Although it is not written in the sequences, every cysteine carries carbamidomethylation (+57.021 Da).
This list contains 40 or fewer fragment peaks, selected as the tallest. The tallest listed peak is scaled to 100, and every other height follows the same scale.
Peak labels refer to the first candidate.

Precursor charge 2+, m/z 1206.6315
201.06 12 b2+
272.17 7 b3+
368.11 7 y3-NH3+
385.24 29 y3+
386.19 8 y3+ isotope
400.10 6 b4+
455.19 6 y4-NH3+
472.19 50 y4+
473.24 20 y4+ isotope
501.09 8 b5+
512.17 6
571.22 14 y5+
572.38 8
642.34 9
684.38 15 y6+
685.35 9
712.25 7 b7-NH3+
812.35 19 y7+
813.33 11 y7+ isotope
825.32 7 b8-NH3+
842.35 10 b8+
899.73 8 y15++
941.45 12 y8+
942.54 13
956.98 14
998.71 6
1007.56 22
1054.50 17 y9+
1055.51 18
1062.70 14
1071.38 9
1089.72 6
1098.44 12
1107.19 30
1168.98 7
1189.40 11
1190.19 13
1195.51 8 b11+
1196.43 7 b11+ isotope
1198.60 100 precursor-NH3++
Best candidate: SIAQTNNLSEHYLEQLVSPLR 99%
Formula: C105H170N30O35; Calculated mass: 2411.2445 Da; Error: +1.6 ppm; Share of listed intensity explained: 65%; Bonds covered: 14 of 20; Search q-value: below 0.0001; Protein's organism: Bacillus subtilis; Measured neutral mass: 2411.248 Da; Stretches of unproven order: S1-I2, N7-L8, S9-H11, P19-R21

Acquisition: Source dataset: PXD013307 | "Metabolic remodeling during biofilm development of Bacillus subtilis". The origin of the sample is Bacillus subtilis subsp. subtilis NCIB 3610 = ATCC 6051 = DSM 10. The sample was digested using trypsin. Acquired with HCD fragmentation. Fragment tolerance: 0.5 m/z.